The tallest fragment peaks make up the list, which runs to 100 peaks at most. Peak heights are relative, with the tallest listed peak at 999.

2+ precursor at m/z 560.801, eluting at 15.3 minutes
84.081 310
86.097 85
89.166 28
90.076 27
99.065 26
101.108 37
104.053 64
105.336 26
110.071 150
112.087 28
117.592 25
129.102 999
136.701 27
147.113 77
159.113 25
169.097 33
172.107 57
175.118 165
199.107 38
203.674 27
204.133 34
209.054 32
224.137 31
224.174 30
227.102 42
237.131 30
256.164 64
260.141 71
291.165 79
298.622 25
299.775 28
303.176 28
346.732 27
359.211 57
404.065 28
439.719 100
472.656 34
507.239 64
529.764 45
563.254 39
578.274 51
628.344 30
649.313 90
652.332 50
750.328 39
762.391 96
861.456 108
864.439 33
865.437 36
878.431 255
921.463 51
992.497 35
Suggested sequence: MKVLAATDGSK
Est. probability: 0.99
Elemental formula: C47H85N13O16S | Theoretical neutral mass: 1119.5958 Da | Explained intensity: 56% | Bond coverage: 7 of 10 | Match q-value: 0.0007 | Protein: Putative Universal stress protein UspA (NITMOv2_3819, A0A0K2GH77) | Residues: 1-11 | Protein's organism: Nitrospira moscoviensis | Precursor neutral mass: 1119.587 Da | Stretches of unproven order: M1-K2, T7-D8, G9-S10
What each peak is: {"147.113": "y1", "291.165": "y3", "507.239": "y5", "578.274": "y6", "649.313": "y7", "762.391": "y8", "861.456": "y9", "260.141": "b2", "359.211": "b3", "129.102": "y1-H2O", "256.164": "internal LAA", "84.081": "immonium K-NH3", "86.097": "immonium L/I", "101.108": "immonium K", "104.053": "immonium M"}

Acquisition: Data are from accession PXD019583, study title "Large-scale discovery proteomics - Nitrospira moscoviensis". Species of origin: Nitrospira moscoviensis. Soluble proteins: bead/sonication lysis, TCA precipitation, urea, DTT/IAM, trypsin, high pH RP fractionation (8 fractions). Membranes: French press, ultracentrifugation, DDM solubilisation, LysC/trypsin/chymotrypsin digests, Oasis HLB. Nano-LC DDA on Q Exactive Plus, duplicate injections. Experimental condition: run type: fraction series; strain: M-1; genome: NZ_CP011801.1; material: cells; medium: NOB mineral salts medium with nitrite; setting: membrane bioreactor, steady state; extract: soluble protein fraction, high pH reversed-phase fractionated; fraction: high pH fraction 3. Digestion: trypsin.